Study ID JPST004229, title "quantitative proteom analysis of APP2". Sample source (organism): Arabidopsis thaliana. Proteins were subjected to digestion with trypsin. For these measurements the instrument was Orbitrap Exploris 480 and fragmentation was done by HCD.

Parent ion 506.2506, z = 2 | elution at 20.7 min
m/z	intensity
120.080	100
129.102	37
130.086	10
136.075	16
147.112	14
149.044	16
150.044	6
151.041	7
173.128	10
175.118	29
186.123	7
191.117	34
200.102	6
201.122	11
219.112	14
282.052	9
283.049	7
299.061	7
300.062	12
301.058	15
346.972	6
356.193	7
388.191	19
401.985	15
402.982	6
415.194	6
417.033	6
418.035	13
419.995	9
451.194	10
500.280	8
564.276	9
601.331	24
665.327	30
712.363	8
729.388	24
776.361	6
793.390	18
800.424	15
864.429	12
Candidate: FAQTLM[Oxidation]ER (confidence 99%)
Elemental formula: C43H70N12O14S
Theoretical neutral mass: 1010.4855 Da
Error: +1.1 ppm
Backbone bonds with an ion: 6 of 7
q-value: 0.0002
Neutral mass: 1010.487 Da
Stretches of unproven order: M6-E7
Fragment ions: 120.080 (imm. F), 175.118 (y1), 191.117 (a2), 200.102 (int. AQ), 219.112 (b2), 388.191 (y6-H2O(2+)), 451.194 (y3), 500.280 (y4-CH4SO), 564.276 (y4), 601.331 (y5-CH4SO), 665.327 (y5), 729.388 (y6-CH4SO), 776.361 (y6-NH3), 793.390 (y6), 800.424 (y7-CH4SO), 864.429 (y7)